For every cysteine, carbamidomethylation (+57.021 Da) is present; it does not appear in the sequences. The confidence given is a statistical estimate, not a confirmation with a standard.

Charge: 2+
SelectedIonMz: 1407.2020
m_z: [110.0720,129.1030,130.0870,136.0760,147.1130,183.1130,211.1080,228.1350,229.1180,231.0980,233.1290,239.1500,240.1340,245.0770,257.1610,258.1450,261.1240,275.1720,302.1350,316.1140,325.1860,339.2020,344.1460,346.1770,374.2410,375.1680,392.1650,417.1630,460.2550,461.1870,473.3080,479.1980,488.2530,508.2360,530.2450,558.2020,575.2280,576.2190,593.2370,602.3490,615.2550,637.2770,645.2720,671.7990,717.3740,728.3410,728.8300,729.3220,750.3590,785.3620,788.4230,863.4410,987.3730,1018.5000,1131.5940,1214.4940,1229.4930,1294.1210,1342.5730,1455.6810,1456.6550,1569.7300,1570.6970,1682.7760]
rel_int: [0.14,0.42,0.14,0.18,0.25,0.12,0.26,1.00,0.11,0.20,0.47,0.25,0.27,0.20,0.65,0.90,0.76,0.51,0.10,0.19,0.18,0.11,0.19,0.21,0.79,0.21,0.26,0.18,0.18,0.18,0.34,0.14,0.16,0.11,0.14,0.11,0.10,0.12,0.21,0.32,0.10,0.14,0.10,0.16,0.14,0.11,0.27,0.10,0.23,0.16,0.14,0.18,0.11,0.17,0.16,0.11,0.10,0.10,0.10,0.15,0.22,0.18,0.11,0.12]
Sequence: INPYMSNPCHIELILTEADEVVQK
Confidence: very strong, 99%
Lower-ranked matches: none
Modified residues: only the fixed ones
Chemical formula: C123H197N31O40S2
Mass error: +4.2 ppm
Intensity explained: 80%
Backbone bonds with an ion: 15 of 23
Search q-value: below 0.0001
Organism: Neurospora crassa
Precursor neutral mass: 2812.389 Da
Fragment ions: 110.0720 imm. H; 129.1030 y1-H2O; 130.0870 y1-NH3; 136.0760 imm. Y; 147.1130 y1; 211.1080 b2-NH3; 228.1350 b2; 229.1180 int(EV); 231.0980 int(TE); 233.1290 int(PY-CO); 245.0770 int(DE); 257.1610 y2-H2O; 258.1450 y2-NH3; 261.1240 int(PY); 275.1720 y2; 302.1350 int(TEA); 316.1140 int(EAD); 325.1860 b3; 344.1460 int(DEV); 374.2410 y3; 375.1680 int(NPY); 392.1650 int(PYM); 417.1630 int(TEAD); 460.2550 a4; 473.3080 y4; 479.1980 int(PYMS); 488.2530 b4; 508.2360 int(PCHI); 593.2370 int(PYMSN); 602.3490 y5; 637.2770 int(PCHIE); 717.3740 y6; 728.8300 b12++; 750.3590 int(PCHIEL); 785.3620 b13++; 788.4230 y7; 1018.5000 y9; 1131.5940 y10; 1214.4940 b10; 1456.6550 b12; 1569.7300 b13; 1682.7760 b14

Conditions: The sample is from Neurospora crassa. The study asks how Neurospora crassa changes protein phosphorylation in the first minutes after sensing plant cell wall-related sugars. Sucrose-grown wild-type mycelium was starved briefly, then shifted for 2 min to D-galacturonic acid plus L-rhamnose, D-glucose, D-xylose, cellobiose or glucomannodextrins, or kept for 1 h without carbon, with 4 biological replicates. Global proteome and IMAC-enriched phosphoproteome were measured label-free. Experimental condition: strain: FGSC 2489; genotype: wild type; medium: Vogel's salts, pre-grown on 2% sucrose; treatment: D-galacturonic acid + L-rhamnose; dose: 1 mM each; time: 2 minute. The digest was prepared with trypsin. Run on Q Exactive.